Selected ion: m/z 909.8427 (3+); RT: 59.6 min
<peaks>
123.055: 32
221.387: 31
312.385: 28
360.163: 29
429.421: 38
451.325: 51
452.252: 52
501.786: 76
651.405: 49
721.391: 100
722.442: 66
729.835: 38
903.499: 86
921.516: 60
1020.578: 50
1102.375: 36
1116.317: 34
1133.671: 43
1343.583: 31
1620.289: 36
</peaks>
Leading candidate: [TMTpro]-MGIDISVLMGANIASEVAAEK[TMTpro]
Posterior probability: 90%
Theoretical neutral mass: 2726.4844 Da
Mass error: +8.0 ppm
Matched intensity: 52%
Bonds covered: 7 of 20
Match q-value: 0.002
Observed mass: 2726.506 Da
Marked peaks: 721.391 b4, 903.499 b6-H2O, 722.442 y4, 921.516 b6, 451.325 y1, 1020.578 b7, 651.405 y3, 1133.671 b8

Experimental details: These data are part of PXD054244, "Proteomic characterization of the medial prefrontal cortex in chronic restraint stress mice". The sample was sourced from Mus musculus. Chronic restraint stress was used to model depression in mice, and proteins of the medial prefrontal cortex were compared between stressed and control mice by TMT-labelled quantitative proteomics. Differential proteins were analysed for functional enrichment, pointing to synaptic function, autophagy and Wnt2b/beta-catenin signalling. Conditions of this sample: material: medial prefrontal cortex. The proteins underwent trypsin digestion. Analysis was carried out on Orbitrap Fusion Lumos.